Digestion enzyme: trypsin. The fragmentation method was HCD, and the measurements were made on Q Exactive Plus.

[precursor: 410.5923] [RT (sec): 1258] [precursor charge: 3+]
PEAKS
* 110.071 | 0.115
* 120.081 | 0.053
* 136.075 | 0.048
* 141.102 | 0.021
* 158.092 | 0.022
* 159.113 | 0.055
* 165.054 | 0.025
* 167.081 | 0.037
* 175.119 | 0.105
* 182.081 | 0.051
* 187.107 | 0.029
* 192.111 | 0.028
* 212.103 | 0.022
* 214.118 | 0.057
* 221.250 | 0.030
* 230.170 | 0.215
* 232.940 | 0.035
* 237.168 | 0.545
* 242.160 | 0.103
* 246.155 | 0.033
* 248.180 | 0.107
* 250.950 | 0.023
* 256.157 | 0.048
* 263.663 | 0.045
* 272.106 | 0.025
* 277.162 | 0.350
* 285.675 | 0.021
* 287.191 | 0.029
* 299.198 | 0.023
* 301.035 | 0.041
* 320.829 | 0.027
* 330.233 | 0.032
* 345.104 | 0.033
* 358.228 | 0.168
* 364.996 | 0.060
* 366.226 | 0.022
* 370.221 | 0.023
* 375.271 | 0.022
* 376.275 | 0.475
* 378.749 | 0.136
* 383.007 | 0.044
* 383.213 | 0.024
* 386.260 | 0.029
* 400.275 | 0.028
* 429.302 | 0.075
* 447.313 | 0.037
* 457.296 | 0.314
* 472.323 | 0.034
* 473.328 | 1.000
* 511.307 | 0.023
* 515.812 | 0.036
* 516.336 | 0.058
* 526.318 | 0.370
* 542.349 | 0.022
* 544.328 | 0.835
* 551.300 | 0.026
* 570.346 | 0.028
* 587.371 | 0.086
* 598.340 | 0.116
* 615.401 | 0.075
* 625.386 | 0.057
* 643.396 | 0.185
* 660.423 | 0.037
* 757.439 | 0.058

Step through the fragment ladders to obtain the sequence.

The precursor's neutral mass is 1228.755 Da, given m/z 410.5923 and charge 3+.

With water plus a proton (19.018) as the starting point, the y ladder from the C-terminus reads:
y1 376.275: +357.257 = K(+229.16)
y2 473.328: +97.053 = P
y3 587.371: +114.043 = N
MH+ minus the last y ion: 642.39 = an open gap

b series, read from the N-terminus, beginning at a proton (1.007):
b1 287.191: +286.184 = G with the terminal +229.16
b2 358.228: +71.037 = A
b3 457.296: +99.068 = V
b4 544.328: +87.032 = S
b5 643.396: +99.068 = V
b6 757.439: +114.043 = N
From the final b ion to the whole peptide (MH+ minus water): 454.31 = a gap that may be K(+229.16) + P (this step gives no order)

The matched peptide reads [TMT6plex]-GAVSVNPK[TMT6plex] and has a calculated mass of 1228.755 Da.

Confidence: 99%
Peak annotations:
m/z 159.11: int(VS-CO)
m/z 187.11: int(VS)
m/z 212.10: int(NP)
m/z 214.12: int(VN)
m/z 230.17: cleaved tag
m/z 237.17: y2++
m/z 285.68: y3-NH3++
m/z 287.19: b1
m/z 330.23: a2
m/z 358.23: b2
m/z 376.28: y1
m/z 429.30: a3
m/z 457.30: b3
m/z 473.33: y2
m/z 516.34: a4
m/z 526.32: b4-H2O
m/z 544.33: b4
m/z 570.35: y3-NH3
m/z 587.37: y3
m/z 615.40: a5
m/z 625.39: b5-H2O
m/z 643.40: b5
m/z 757.44: b6